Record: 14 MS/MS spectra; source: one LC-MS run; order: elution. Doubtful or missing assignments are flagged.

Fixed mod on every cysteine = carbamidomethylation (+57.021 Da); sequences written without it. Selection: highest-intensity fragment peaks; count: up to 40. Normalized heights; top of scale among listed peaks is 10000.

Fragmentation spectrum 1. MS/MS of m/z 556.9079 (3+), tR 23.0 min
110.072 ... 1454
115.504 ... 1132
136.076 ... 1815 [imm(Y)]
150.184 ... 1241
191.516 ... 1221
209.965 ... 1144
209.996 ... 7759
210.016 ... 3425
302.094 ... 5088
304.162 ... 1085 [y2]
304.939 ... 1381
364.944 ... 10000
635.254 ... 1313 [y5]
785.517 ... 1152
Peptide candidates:
* GVKYSDPGDNESDER as its M+1 isotope (confidence 50%)
* GVKYSDPGDN[Deamidated]ESDER (confidence 10%)
The extra dalton could be deamidation or an isotope peak.

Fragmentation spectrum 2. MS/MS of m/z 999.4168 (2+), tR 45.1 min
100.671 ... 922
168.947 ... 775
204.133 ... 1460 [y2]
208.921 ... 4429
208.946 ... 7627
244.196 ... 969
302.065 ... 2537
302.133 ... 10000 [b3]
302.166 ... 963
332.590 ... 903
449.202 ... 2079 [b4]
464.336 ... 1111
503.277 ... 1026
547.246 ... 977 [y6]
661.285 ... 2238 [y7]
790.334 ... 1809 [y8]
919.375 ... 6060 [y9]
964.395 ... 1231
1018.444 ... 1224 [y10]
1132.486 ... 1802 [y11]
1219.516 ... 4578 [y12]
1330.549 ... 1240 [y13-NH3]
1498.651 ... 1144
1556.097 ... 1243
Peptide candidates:
* SDVFSDQSNVEENGNGN[Deamidated]GK (confidence 75%)
* SDVFSDQSNVEENGN[Deamidated]GNGK (confidence 20%)
The doubt is over which residue is modified.

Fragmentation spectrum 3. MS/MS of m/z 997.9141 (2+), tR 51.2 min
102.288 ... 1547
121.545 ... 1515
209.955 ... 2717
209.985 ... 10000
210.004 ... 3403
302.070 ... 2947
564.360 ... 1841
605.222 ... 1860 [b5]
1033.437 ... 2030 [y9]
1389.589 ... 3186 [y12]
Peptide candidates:
* DVM[Oxidation]ENPCVASDGYTYEK as its M+1 isotope (confidence 60%)

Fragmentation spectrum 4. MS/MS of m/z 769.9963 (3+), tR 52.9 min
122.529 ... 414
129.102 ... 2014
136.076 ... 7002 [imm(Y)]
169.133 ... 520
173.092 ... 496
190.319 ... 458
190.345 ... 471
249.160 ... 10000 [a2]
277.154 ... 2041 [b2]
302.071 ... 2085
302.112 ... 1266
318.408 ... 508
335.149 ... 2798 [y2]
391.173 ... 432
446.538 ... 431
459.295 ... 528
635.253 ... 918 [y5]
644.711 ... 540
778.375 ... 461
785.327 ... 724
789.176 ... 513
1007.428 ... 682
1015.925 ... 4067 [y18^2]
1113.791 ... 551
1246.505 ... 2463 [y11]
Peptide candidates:
* YISNSVMEHPDGNIDANDCR as its M+1 isotope (confidence 60%)

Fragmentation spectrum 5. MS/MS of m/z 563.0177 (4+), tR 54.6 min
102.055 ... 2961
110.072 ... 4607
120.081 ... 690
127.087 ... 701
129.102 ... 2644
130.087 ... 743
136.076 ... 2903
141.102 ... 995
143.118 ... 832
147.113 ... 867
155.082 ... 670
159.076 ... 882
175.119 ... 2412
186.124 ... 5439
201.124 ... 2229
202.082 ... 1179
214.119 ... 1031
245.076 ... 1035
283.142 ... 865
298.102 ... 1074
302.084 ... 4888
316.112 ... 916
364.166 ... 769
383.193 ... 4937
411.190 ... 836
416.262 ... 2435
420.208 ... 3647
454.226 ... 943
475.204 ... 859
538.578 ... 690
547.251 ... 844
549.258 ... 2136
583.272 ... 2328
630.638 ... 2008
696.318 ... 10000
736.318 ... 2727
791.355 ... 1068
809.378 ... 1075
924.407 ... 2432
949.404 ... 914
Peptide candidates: unassigned

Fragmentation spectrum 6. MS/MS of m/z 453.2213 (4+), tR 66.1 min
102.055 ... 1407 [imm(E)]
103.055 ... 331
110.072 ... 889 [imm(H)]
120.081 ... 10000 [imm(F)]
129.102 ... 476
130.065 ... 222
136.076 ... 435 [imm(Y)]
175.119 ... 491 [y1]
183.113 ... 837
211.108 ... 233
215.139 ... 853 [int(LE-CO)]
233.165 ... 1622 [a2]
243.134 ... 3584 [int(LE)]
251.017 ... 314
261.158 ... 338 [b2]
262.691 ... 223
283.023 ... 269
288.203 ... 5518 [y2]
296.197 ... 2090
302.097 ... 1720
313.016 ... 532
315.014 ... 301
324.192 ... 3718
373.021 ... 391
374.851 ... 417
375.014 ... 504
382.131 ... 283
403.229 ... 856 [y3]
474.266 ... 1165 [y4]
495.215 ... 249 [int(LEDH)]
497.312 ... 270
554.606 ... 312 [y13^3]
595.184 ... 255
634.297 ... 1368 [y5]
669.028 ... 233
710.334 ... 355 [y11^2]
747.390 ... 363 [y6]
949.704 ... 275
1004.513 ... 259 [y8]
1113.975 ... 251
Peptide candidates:
* FLEDHYKELCADIR as its M+1 isotope (confidence 99%)

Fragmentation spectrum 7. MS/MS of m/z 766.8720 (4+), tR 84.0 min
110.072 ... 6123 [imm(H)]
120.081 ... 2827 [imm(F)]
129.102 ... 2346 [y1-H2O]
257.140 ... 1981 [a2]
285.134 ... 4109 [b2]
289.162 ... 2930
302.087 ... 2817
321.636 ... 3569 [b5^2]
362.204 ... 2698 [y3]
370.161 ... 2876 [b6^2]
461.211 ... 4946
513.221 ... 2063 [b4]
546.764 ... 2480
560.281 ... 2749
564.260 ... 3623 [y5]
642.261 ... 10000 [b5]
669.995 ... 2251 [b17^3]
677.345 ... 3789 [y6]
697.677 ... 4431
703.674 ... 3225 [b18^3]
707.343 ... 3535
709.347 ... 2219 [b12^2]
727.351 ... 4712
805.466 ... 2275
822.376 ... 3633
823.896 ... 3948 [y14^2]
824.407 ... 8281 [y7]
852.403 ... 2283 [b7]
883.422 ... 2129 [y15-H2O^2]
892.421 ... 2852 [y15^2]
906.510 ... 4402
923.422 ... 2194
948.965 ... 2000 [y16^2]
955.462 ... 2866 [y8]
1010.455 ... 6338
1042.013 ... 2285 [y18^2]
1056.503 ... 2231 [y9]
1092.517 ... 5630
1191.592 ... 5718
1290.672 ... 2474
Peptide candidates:
* HFNNEPLESVIHPIHDQTMFLSDSQK as its M+1 isotope (confidence 99%)

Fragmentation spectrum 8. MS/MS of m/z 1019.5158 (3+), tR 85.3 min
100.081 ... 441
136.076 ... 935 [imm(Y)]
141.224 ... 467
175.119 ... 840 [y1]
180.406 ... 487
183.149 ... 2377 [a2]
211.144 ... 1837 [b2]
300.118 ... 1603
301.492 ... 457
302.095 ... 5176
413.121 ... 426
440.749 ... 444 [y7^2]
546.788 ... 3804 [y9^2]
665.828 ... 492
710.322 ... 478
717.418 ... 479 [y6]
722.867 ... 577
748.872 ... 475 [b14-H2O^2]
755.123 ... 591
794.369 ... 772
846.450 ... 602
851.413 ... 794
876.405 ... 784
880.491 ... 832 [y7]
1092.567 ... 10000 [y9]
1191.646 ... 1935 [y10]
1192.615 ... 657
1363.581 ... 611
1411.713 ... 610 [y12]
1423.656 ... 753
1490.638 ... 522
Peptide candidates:
* IPPPHLSPFVDNEAEGYVPDYAETIKR as its M+2 isotope (confidence 85%)

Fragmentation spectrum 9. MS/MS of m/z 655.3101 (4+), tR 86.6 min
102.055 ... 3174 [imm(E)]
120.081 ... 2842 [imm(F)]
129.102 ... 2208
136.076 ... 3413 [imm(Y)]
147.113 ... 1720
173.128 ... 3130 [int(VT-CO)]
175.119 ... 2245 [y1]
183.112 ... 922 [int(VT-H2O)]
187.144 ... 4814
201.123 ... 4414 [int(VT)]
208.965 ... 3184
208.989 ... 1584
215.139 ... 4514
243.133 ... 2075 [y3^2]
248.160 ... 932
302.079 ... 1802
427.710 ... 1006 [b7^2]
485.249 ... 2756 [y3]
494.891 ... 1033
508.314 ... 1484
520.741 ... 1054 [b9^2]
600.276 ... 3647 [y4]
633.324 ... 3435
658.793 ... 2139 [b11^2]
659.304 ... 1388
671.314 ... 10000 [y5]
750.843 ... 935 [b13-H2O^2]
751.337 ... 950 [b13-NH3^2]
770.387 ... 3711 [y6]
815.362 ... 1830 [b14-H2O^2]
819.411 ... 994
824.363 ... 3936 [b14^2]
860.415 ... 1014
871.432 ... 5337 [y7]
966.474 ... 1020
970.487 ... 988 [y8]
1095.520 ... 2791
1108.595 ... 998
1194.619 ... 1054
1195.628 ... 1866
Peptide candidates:
* KRNPNEN[Deamidated]GEFETTEVTVADYFR as its M+1 isotope (confidence 65%)
* KRNPN[Deamidated]ENGEFETTEVTVADYFR as its M+1 isotope (confidence 10%)
* KRN[Deamidated]PNENGEFETTEVTVADYFR as its M+1 isotope (confidence 10%)

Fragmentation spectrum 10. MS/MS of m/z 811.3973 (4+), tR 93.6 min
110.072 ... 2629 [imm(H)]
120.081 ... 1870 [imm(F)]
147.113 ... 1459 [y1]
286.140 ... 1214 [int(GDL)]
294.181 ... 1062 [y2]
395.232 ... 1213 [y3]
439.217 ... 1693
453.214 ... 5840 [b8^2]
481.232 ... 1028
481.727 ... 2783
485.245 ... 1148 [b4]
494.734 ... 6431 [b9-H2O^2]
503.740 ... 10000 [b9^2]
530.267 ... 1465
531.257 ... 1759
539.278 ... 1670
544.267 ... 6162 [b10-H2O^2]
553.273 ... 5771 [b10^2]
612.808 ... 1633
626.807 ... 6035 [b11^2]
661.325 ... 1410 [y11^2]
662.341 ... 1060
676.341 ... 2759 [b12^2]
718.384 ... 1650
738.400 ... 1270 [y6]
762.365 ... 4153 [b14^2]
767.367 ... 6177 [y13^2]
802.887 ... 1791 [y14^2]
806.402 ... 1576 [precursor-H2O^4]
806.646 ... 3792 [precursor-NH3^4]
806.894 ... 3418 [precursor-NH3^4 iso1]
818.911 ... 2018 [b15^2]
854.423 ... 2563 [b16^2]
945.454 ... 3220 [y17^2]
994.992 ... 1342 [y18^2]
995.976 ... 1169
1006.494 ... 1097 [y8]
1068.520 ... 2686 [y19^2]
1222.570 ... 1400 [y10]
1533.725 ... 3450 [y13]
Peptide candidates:
* RQAEGPEHTVFVGDLAPDVTDHMLTETFK as its M+2 isotope (confidence 99%)

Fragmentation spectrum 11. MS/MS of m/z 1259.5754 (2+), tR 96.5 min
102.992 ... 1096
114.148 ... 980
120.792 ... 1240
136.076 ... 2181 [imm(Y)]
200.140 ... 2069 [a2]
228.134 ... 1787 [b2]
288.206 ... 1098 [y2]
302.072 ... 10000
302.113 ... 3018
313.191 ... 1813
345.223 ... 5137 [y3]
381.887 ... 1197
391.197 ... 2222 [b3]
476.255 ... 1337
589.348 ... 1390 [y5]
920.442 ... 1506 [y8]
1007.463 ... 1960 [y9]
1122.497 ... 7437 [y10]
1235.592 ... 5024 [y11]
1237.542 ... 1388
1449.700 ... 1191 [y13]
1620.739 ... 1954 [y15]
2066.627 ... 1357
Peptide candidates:
* NLYGSSTSSGNDVIDSSEDLMGLR as its M+1 isotope (confidence 90%)

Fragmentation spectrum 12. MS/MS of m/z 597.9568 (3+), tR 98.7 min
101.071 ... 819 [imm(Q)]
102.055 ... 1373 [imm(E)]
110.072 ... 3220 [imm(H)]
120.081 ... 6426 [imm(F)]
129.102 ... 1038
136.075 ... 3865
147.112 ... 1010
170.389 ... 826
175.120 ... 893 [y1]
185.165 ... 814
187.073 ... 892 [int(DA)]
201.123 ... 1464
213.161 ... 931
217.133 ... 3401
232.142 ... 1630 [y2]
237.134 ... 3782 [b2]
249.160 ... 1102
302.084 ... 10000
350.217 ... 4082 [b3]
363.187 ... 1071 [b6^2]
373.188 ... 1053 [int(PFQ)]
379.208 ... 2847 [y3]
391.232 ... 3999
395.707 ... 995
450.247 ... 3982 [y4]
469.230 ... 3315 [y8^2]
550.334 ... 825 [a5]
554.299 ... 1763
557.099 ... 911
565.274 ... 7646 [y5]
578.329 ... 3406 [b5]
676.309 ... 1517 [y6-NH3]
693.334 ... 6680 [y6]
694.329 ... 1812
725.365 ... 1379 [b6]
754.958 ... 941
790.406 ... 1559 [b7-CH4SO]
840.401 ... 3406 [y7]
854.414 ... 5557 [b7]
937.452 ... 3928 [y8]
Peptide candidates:
* VHLLDM[Oxidation]EPFQDAFGR as its M+1 isotope (confidence 99%)

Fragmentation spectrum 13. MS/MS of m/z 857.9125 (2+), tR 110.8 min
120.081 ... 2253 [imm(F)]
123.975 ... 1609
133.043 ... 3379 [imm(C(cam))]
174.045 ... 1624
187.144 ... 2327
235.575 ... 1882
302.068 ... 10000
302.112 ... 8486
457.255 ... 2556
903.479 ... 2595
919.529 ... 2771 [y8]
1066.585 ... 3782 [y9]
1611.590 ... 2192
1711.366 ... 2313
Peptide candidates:
* TACEDAFGDLFLNLK as its M+1 isotope (confidence 60%)

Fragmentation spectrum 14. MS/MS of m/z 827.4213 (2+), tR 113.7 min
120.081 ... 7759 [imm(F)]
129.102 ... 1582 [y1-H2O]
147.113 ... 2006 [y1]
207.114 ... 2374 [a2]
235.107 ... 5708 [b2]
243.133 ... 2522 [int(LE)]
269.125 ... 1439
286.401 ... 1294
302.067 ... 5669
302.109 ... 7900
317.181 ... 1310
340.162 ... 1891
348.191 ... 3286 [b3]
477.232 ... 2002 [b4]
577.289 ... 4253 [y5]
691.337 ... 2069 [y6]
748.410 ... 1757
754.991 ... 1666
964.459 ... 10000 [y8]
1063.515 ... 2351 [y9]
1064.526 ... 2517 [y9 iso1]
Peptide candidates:
* SFLELVSWNPDFAK as its M+1 isotope (confidence 99%)

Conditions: The sample was taken from Arabidopsis thaliana. Atlas of the proteome and phosphoproteome of 30 tissues of Arabidopsis thaliana Col-0, with protein complex profiling by size-exclusion chromatography in leaf, flower and root, and a seed protein chase experiment with cycloheximide or MG132 over 8 to 24 h. Each sample was deeply fractionated offline, so runs are fractions of samples. Conditions of this sample: strain: Columbia-0; genotype: wild type. Proteins were cut into peptides with trypsin. Measured on Q Exactive HF (HCD).